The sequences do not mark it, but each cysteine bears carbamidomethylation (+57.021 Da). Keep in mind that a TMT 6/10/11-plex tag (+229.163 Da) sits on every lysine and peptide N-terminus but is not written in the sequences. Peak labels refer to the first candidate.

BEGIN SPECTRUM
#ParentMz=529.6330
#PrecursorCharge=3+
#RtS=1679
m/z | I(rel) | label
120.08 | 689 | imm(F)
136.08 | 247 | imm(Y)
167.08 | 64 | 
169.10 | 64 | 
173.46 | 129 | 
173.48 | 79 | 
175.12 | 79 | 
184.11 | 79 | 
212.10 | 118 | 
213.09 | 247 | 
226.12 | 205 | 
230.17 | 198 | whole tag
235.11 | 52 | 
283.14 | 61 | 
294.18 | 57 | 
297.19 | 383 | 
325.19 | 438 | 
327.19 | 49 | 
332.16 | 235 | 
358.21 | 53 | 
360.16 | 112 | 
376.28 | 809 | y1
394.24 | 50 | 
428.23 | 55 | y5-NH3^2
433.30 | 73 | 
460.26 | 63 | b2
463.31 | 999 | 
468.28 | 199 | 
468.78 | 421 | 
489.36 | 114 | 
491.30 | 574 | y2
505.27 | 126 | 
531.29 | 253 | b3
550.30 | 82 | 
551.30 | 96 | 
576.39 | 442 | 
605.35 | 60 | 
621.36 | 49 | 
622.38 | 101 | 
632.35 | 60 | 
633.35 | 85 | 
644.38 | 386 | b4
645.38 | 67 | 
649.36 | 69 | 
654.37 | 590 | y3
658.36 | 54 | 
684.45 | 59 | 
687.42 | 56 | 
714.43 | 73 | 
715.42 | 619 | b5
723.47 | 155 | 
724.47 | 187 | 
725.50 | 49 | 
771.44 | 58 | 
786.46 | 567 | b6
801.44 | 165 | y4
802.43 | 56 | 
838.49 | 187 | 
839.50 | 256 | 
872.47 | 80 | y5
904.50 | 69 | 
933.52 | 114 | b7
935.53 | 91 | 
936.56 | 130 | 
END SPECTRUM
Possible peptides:
1) ETALAAFYDK [confident, 99%]
Modifications: only the fixed ones
Calculated mass: 1585.8758 Da
Precursor mass error: +0.9 ppm
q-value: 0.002
From protein: Uncharacterized protein (CHLRE_04g213250v5, A0A2K3DTW7)
Species: Chlamydomonas reinhardtii
Observed mass: 1585.877 Da

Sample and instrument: Sample species: Chlamydomonas reinhardtii. Sample conditions: material: extracellular vesicles from culture medium. The protease used was trypsin. Fragmentation: HCD; instrument: Orbitrap Fusion.